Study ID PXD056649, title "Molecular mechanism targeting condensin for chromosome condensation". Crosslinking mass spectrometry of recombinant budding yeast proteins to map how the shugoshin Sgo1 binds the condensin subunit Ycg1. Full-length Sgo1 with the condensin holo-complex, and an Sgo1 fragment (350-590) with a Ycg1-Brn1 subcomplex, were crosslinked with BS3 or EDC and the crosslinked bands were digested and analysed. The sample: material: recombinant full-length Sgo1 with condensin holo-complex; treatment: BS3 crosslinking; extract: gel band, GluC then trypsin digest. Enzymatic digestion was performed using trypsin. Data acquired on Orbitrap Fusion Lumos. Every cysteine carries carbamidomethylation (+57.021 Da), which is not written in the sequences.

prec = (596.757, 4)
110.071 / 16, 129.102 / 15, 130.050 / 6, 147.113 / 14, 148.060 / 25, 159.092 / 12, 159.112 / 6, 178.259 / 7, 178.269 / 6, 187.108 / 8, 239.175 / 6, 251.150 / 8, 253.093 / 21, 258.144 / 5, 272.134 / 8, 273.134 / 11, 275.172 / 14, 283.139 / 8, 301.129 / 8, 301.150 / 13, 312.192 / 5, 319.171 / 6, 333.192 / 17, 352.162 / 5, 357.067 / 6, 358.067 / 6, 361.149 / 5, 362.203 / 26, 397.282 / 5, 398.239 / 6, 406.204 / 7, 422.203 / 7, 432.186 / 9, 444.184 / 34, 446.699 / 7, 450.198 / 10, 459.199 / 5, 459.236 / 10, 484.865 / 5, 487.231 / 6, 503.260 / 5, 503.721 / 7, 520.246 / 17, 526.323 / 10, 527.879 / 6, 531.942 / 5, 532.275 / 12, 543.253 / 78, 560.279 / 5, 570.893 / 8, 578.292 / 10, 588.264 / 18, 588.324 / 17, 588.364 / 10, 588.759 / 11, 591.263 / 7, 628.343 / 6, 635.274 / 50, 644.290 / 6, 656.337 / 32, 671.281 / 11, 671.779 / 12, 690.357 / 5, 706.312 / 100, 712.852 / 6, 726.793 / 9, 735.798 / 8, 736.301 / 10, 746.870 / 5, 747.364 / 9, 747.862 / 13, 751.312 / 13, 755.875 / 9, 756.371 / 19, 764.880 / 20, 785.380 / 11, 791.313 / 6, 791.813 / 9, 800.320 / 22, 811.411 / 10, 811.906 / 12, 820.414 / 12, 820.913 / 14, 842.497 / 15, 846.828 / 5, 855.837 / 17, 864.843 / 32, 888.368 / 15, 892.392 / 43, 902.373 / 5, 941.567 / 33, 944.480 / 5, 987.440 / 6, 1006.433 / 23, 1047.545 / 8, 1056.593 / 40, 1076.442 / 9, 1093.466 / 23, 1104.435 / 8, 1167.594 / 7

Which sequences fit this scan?
RN(+0.98)GDVIEEECGHVHGSDSEEK (near certain)

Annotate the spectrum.
543.253 = b5 | 444.184 = b4 | 656.337 = b6 | 864.843 = y15++ | 800.320 = y14++ | 855.837 = y15-H2O++ | 110.071 = Imm-H | 129.102 = y1-H2O | 888.368 = y8 | 147.113 = y1 | 751.312 = y7 | 671.779 = y12++ iso1 | 785.380 = b7 | 671.281 = y12++ | 736.301 = y13++ iso1 | 726.793 = y13-H2O++ | 791.813 = y14-NH3++ | 735.798 = y13++ | 272.134 = b2 | 591.263 = y11++ | 987.440 = y9 | 791.313 = y14-H2O++ | 628.343 = a6 | 258.144 = y2-H2O

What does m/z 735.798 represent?
m/z 735.798 represents y13++, namely the last 13 residues (ECGHVHGSDSEEK), charge 2+.

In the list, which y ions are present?
y1, y7, y8, y9, y11, y12, y13, y14 and y15.

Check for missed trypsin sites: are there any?
Number missed: 1, directly after R1.